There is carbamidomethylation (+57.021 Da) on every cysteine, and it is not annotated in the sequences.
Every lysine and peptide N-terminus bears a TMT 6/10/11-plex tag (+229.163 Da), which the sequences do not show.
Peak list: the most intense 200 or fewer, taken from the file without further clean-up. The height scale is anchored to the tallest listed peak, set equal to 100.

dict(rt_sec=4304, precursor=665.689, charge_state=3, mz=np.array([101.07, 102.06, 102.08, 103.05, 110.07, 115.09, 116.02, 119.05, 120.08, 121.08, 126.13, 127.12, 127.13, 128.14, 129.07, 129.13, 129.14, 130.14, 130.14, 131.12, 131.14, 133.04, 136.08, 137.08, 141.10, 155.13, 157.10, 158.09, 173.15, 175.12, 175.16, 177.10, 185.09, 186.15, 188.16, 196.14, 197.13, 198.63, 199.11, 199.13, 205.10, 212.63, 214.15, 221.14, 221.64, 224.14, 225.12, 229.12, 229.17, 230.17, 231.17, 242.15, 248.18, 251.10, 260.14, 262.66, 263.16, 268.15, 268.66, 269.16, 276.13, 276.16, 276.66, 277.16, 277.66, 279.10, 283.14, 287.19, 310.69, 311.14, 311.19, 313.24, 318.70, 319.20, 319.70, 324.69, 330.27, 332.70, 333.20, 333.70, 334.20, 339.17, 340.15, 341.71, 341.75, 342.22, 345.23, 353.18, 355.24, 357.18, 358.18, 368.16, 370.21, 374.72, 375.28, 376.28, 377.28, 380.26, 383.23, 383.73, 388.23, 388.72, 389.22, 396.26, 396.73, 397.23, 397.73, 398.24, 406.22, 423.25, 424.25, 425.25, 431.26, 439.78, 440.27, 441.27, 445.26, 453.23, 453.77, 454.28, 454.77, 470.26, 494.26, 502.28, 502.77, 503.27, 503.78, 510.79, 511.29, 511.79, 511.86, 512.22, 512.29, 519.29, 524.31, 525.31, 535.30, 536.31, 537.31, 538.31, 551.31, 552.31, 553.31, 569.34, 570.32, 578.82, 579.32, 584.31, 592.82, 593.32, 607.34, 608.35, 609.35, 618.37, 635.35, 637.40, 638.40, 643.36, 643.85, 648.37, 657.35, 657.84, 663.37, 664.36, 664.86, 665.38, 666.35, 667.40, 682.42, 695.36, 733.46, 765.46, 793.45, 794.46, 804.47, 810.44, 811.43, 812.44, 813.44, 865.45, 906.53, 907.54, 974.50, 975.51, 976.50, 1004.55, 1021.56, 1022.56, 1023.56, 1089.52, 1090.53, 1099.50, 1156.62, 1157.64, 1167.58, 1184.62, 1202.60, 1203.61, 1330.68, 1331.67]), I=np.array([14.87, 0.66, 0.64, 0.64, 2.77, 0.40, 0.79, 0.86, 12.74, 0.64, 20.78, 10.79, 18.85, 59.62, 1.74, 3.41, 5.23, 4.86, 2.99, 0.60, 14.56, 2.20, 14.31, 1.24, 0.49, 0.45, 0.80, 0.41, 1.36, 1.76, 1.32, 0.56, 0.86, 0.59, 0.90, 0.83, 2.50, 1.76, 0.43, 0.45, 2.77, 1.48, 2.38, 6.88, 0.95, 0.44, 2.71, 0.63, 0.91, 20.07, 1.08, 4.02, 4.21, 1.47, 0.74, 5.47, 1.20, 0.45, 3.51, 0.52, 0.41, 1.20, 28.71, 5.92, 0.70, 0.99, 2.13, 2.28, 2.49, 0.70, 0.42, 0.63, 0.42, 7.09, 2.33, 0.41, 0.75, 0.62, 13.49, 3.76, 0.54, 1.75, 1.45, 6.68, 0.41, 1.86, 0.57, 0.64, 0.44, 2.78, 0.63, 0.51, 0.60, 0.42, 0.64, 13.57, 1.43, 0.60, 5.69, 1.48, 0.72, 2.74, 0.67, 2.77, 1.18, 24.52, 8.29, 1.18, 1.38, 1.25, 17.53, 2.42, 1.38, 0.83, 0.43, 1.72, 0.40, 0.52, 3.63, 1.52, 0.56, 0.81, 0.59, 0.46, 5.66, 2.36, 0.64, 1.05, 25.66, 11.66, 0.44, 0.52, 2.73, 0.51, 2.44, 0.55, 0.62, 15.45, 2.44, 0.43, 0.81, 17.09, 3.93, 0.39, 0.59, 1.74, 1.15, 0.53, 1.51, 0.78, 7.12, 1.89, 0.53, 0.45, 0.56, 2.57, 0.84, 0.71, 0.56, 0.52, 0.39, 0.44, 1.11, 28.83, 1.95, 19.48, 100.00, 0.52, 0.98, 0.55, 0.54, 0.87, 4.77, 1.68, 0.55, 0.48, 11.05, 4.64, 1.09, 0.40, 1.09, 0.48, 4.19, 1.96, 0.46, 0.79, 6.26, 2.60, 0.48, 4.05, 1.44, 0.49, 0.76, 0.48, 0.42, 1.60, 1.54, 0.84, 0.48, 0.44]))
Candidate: GHQLQLDYFGACK, probability 0.99
Mods: only the fixed ones
Theoretical neutral mass: 1994.0450 Da
Intensity explained: 67%
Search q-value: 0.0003
Source protein: SPARC (SPARCL1, A0A8P0PH25)
Organism: Canis lupus
Precursor neutral mass: 1994.045 Da
Peak identities: Q immonium = 101.07, Q immonium+i = 102.08, H immonium = 110.07, F immonium = 120.08, F immonium+i = 121.08, tag reporter = 126.13, tag reporter = 127.12, tag reporter = 127.13, tag reporter = 128.14, int GA = 129.07, tag reporter = 129.13, tag reporter = 129.14, tag reporter = 130.14, tag reporter = 130.14, tag reporter = 131.14, C(cam) immonium = 133.04, Y immonium = 136.08, Y immonium+i = 137.08, int FG-CO = 177.10, int FG = 205.10, b2^2 = 212.63, int QL-CO = 214.15, int LD = 229.12, cleaved tag = 230.17, cleaved tag+i = 231.17, int QL = 242.15, int DY-CO = 251.10, y2-NH3^2 = 260.14, y2^2 = 268.66, y2^2+i = 269.16, int FGA = 276.13, b3^2 = 276.66, b3^2+i = 277.16, b3^2+2i = 277.66, int DY = 279.10, int YF-CO = 283.14, b1 = 287.19, int YF = 311.14, b4-NH3^2 = 324.69, b4^2 = 333.20, b4^2+i = 333.70, b4^2+2i = 334.20, int LQL = 355.24, int QLD = 357.18, int QLD+i = 358.18, int YFG = 368.16, y1 = 376.28, y1+i = 377.28, b5-H2O^2 = 388.23, b5-NH3^2 = 388.72, b5-NH3^2+i = 389.22, a2 = 396.26, b5^2 = 397.23, b5^2+i = 397.73, b5^2+2i = 398.24, y5^2 = 406.22, b2 = 424.25, b2+i = 425.25, b6-NH3^2 = 445.26, b6^2 = 453.77, b6^2+i = 454.28, b6^2+2i = 454.77, int LQLD = 470.26, b7-H2O^2 = 502.28, b7-NH3^2 = 502.77, b7-NH3^2+i = 503.27, b7-NH3^2+2i = 503.78, b7^2 = 511.29, b7^2+i = 511.79, b7^2+2i = 512.29, a3 = 524.31, a3+i = 525.31, y2 = 536.31, y2+i = 537.31, b3 = 552.31, b3+i = 553.31, b8-NH3^2 = 584.31, b8^2 = 592.82, b8^2+i = 593.32, y3 = 607.34, y3+i = 608.35, y3+2i = 609.35, b4-NH3 = 648.37, b9-H2O^2 = 657.35, b9-NH3^2 = 657.84, b5 = 793.45, b5+i = 794.46, y5 = 811.43, y5+i = 812.44, y5+2i = 813.44, b6 = 906.53, b6+i = 907.54, y6 = 974.50, y6+i = 975.51, b7 = 1021.56, b7+i = 1022.56, b7+2i = 1023.56, y7 = 1089.52, a8 = 1156.62, a8+i = 1157.64, b8 = 1184.62, y8 = 1202.60, y8+i = 1203.61

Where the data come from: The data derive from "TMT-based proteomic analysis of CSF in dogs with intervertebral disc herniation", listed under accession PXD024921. Sampled organism(s): Canis lupus familiaris. The protein sample was treated with trypsin for digestion. Analysis was carried out on Q Exactive Plus.